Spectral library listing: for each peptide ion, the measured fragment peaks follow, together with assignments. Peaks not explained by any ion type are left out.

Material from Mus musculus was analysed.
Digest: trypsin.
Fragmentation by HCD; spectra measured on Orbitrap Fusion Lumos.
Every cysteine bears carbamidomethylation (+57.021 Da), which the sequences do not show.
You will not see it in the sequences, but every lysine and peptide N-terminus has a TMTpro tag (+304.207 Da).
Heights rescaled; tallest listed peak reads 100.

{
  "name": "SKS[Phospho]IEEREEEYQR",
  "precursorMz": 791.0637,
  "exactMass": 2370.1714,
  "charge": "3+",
  "mz": [112.087,136.076,158.092,175.119,286.151,303.177,305.214,392.247,447.289,466.241,505.238,560.755,569.759,595.283,634.280,690.823,724.325,758.405,835.357,853.367,893.569,904.487,1009.468,1135.695,1138.510],
  "abundance": [2,3,1,13,2,2,3,2,1,8,5,2,10,6,3,5,3,100,2,4,3,2,2,2,2],
  "assignment": ["immonium R-17","immonium Y","y1-17","y1","y2-17","y2","cleaved tag","b1","b3-98^2+","y3","y7^2+","y8-18^2+","y8^2+","y4","y9^2+","y10^2+","y5","parent-98^3+","y6-18","y6","b3-98","b10-98^2+","y7","b5-98","y8"]
}
Assignment confidence: 95%

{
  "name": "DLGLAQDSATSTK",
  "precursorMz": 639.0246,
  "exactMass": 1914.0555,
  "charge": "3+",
  "mz": [200.103,203.066,244.093,305.214,315.130,420.241,451.320,533.325,552.367,562.352,590.346,621.389,675.435,703.430,740.446,746.473,774.467,793.473,811.484,898.514,902.525,1017.552,1086.577,1104.584],
  "abundance": [13,3,12,12,11,14,48,11,39,4,61,3,16,100,32,4,58,3,8,5,10,8,4,4],
  "assignment": ["internal-AQ","internal-DS","internal-QD","cleaved tag","internal-AQD","b1","y1","b2","y2","a3","b3","y3-18","a4","b4","y4","a5","b5","y5-18","y5","y6","b6","b7","b8-18","b8"]
}
Assignment confidence: 99%

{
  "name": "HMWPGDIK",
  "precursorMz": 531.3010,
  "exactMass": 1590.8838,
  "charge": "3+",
  "mz": [110.071,155.081,159.092,221.640,270.108,287.160,305.214,380.200,383.192,414.278,417.256,428.726,442.273,451.320,545.318,564.403,573.313,679.430,731.397,736.451,759.392,833.503],
  "abundance": [17,7,64,18,43,7,22,14,5,20,25,9,100,76,17,34,95,22,23,45,23,44],
  "assignment": ["immonium H","internal-PG","immonium W","b1^2+","internal-PGD","b2^2+","cleaved tag","b3^2+","internal-PGDI","a1","y5^2+","b4^2+","b1","y1","a2","y2","b2","y3","a3","y4","b3","y5"]
}
Assignment confidence: 99%